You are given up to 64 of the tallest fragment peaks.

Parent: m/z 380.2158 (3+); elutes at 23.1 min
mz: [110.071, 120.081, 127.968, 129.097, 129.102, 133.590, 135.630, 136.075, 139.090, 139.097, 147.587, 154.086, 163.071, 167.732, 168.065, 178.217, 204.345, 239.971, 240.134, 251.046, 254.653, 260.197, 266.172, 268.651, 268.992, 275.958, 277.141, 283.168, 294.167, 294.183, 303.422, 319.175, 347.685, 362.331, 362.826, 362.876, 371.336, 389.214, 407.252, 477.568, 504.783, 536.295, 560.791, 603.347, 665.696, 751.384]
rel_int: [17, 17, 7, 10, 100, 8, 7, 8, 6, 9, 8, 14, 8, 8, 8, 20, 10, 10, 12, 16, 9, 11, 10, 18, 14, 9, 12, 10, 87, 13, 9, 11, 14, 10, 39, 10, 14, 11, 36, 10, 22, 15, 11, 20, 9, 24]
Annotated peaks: 260.197 -> y2 +KI; 603.347 -> y6; 294.167 -> b2 +RH; 147.587 -> b2^2; 407.252 -> b3 +L; 536.295 -> b4 +E; 268.651 -> b4^2; 319.175 -> b5^2 +T; 347.685 -> b6^2 +G; 751.384 -> b7 +G; 277.141 -> b2-17; 266.172 -> a2; 110.071 -> immonium H
Ranked matches:
  RHLETGGQKI (confidence 0.99)
Formula: C48H83N17O15
Theoretical neutral mass: 1137.6255 Da
Error: +0.1 ppm
Intensity explained: 37%
Source protein: Golgi-specific brefeldin A-resistance guanine nucleotide exchange factor 1 (GBF1, Q92538)
Location: 1522-1531
Precursor neutral mass: 1137.626 Da

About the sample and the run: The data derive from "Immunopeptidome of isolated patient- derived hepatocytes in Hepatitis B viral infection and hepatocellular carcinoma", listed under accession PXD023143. The material is from Homo sapiens. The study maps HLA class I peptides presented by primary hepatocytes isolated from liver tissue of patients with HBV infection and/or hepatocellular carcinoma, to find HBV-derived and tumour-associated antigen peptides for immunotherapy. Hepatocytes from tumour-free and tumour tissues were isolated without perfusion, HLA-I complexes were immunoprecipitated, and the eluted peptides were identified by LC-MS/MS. Sample conditions: extract: HLA-I bound peptides (immunoprecipitation). Measurement was carried out with no protease digestion. Spectra were acquired by HCD fragmentation; the instrument was Orbitrap Fusion Lumos.